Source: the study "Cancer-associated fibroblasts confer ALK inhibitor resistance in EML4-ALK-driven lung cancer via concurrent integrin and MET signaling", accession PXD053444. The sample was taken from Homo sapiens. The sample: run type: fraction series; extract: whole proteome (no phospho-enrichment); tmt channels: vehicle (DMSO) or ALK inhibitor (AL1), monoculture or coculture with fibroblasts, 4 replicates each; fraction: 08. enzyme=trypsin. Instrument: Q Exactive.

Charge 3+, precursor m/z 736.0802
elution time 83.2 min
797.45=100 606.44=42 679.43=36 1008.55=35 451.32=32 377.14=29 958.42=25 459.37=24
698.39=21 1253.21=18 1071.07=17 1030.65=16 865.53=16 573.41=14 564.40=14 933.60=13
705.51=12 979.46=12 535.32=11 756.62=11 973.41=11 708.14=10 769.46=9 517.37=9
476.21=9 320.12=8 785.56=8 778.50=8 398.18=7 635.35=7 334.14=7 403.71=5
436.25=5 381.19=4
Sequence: [TMTpro]-MVYVPNWFSVDLK[TMTpro] (almost certain, 99%)
Modifications: a TMTpro tag on the N-terminus and a TMTpro tag on K13 | Chemical formula: C93[13C]14H162N18[15N]4O25S | Calculated monoisotopic mass: 2205.2153 Da | Mass error: +1.6 ppm | Matched intensity: 49% | Backbone bonds with an ion: 10 of 12 | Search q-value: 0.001 | Protein match: WD repeat-containing protein 48 (WDR48, Q8TAF3) | Organism: Homo sapiens | Neutral mass: 2205.219 Da | Stretches of unproven order: P5-N6, W7-F8
Peak identities: y1 451.32, y2 564.40, y3 679.43, y4 778.50, y5 865.53, b1 436.25, b2 535.32, b3 698.39, b4 797.45, b6 1008.55, a4 769.46, internal PNW 398.18